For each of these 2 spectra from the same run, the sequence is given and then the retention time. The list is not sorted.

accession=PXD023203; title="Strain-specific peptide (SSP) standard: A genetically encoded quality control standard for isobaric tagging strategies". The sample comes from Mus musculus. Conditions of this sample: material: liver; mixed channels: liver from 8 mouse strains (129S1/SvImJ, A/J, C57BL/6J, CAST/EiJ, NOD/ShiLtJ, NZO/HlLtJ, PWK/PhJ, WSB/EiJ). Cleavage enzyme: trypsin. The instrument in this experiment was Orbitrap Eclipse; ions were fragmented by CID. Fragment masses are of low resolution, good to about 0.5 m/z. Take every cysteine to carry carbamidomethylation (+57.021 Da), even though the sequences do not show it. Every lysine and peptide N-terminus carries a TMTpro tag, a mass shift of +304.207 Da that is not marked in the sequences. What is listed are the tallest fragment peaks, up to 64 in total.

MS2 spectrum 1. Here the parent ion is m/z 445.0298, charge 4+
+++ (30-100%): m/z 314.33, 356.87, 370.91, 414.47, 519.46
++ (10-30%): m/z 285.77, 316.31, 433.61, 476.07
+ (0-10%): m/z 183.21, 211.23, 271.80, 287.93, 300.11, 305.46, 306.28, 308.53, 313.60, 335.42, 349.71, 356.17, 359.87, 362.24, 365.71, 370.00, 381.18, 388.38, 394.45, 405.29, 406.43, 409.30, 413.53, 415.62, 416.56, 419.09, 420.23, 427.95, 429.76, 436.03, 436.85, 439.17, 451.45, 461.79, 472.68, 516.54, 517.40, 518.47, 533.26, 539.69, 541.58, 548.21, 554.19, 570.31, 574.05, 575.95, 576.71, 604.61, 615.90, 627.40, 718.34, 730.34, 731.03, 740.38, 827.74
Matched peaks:
m/z 285.77: b2++
m/z 314.33: b3++
m/z 316.31: y3++
m/z 370.91: b4++
m/z 414.47: y5++
m/z 433.61: b1 or y1-H2O
m/z 451.45: y1
m/z 476.07: b6++
m/z 519.46: y7++
m/z 574.05: b8++
m/z 575.95: y8++
m/z 604.61: y9++
m/z 627.40: b3
m/z 827.74: y5
Best match: QHGIPIPVT[-18.0106]PK 0.90
RT (min): 74.1

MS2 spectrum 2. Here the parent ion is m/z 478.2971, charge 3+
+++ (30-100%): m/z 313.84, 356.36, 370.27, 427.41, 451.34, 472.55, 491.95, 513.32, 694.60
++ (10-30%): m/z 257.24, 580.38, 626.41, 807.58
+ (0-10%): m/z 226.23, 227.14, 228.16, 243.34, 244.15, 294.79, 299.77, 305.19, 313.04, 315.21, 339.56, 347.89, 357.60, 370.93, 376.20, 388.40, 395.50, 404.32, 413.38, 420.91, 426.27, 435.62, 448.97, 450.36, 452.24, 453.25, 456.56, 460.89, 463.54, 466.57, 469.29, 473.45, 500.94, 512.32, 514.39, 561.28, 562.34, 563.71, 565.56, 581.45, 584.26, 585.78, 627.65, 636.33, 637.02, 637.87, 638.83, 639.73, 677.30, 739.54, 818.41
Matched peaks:
m/z 257.24: b2++
m/z 313.84: b3++
m/z 370.27: b4++
m/z 376.20: b1
m/z 404.32: y4++
m/z 427.41: b5++
m/z 451.34: y1
m/z 452.24: y1 isotope
m/z 460.89: y5++
m/z 472.55: p-H2O+++
m/z 491.95: b6++
m/z 513.32: b2
m/z 514.39: b2 isotope
m/z 562.34: y2-H2O
m/z 580.38: y2
m/z 581.45: y2 isotope
m/z 626.41: b3
m/z 694.60: y3
m/z 739.54: b4
m/z 807.58: y4
Best match: AHLINEK 0.99
RT (min): 31.7